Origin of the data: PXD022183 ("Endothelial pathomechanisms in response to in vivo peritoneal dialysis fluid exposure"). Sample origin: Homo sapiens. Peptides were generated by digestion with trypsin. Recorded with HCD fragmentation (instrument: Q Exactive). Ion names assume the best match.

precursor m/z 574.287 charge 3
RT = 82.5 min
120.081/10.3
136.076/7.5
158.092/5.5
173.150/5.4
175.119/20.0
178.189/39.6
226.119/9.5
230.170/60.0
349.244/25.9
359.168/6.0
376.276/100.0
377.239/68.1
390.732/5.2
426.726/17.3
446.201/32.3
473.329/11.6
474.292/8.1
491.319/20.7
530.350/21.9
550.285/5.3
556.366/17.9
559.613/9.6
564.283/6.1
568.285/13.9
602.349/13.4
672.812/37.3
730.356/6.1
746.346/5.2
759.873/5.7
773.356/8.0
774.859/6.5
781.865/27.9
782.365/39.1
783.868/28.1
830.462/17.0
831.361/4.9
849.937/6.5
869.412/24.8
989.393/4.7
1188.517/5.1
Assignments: 175.119 (y1 +R) | 869.412 (y8) | 672.812 (y12++) | 377.239 (b1 +(tmt)-F) | 474.292 (b2 +P) | 602.349 (b3 +Q) | 158.092 (y1-NH3) | 359.168 (y3-NH3) | 989.393 (y9-NH3) | 349.244 (a1) | 568.285 (p-H2O+++) | 120.081 (immonium F) | 230.170 (whole tag)
Best hit: (tmt)-FPQLDSTSFANSR with a sodium ion in place of a proton (+21.982 Da) (unlocalised), 0.90
Protein match: Fatty acid synthase (FASN, P49327)
Location: 1712-1724
Species: Homo sapiens